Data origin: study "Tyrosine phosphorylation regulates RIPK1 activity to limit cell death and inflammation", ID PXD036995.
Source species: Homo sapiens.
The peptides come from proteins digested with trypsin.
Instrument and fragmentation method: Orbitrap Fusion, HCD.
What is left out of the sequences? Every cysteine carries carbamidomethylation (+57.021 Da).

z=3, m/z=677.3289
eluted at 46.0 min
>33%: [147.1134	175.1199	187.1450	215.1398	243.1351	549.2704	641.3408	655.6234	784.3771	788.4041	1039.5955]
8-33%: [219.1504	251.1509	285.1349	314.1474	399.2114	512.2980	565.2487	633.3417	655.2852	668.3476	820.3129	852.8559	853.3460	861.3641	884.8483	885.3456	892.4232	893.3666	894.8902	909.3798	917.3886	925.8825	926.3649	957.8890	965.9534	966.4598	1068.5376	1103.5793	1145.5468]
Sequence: VFDEHKEEDLFELSHR, very strong, 99%
PTMs: none | Formula: C90H132N24O30 | Calculated mass: 2028.9541 Da | Share of listed intensity explained: 25% | Backbone bonds with an ion: 9 of 15 | Source protein: Protein diaphanous homolog 3 (DIAPH3, Q9NSV4) | Position in protein: 391-406 | Precursor neutral mass: 2028.965 Da | Residues the ladder does not order: D3-E7, E8-D9, S14-H15
Labelled peaks: 641.3408 is y5; 788.4041 is y6; 175.1199 is y1; 512.2980 is y4; 1145.5468 is y9; 892.4232 is y14^2; 966.4598 is y15^2 isotope; 219.1504 is a2; 399.2114 is y3; 965.9534 is y15^2; 565.2487 is b9^2